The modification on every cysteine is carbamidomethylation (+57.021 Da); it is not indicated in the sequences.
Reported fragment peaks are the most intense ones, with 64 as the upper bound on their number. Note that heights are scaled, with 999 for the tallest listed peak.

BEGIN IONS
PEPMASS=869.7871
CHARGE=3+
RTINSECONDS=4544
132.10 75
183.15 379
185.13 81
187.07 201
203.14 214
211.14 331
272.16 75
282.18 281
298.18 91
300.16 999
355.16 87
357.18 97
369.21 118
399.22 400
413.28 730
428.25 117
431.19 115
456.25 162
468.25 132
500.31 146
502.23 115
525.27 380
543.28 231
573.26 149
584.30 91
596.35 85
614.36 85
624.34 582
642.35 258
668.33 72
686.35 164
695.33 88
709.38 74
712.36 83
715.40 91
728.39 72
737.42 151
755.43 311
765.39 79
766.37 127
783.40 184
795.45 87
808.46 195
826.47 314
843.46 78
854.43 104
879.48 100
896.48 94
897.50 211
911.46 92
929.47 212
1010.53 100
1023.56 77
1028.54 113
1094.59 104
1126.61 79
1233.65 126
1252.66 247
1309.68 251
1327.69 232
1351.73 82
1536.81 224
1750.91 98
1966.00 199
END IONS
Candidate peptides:
- TAIENLSQDVGQVSAAVEHLAEIGR [90%]
Modified residues: none
Monoisotopic mass: 2606.3300 Da
Cleavages seen: 8 of 24
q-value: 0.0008
Measured neutral mass: 2606.339 Da
Stretches of unproven order: T1-L6, S7-Q8, D9-V10, G11-Q12, S14-A15, V17-E18, H19-R25
Fragment matches:
b6-18: 624.34
b6: 642.35
y12: 1252.66
y15: 1536.81
y19: 1966.00
y10: 1094.59
y17: 1750.91
y7: 795.45
y13: 1351.73
y9: 1023.56

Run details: Digestion was done with trypsin. Instrument | Orbitrap Exploris 480.